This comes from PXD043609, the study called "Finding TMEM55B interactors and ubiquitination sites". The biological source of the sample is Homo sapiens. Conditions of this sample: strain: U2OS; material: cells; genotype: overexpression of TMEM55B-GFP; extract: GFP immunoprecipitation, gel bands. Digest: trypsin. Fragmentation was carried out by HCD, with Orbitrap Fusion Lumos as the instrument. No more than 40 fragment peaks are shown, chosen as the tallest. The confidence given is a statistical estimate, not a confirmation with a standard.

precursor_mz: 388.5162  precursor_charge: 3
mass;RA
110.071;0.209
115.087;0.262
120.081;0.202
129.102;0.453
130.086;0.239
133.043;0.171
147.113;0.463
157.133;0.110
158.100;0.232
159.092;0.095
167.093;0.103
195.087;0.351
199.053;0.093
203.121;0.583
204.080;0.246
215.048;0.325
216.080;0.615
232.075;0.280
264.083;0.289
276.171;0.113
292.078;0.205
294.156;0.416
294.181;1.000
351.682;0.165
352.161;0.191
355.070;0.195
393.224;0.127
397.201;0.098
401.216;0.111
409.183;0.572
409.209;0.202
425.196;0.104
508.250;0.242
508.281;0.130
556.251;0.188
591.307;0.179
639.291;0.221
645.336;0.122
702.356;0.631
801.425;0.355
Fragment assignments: y1 (147.113), y2 (294.181), y3 (409.209), y4 (508.281), y5 (645.336), y6 (702.356), y6^2+ (351.682), y7 (801.425), y7^2+ (401.216), b2 (232.075), y1-H2O (129.102), y1-NH3 (130.086), y2-H2O (276.171), a2 (204.080), int. GH-CO (167.093), int. GH (195.087), int. C(+57.02)M-CO (264.083), int. C(+57.02)M (292.078), int. VGH (294.156), int. HVD (352.161), int. VGHV (393.224), int. GHVD (409.183), int. MVGH (425.196), immonium H (110.071), immonium F (120.081), immonium C(cam) (133.043)
Proposed sequence: AC(+57.02)MVGHVDFK
Confidence in the match: confident, 99%
Competing matches: none
Modifications: carbamidomethylation on C2
Explained intensity: 68%
Bonds covered: 8 of 9
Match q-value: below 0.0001
Precursor neutral mass: 1162.527 Da
Order not shown by the fragments: A1-C2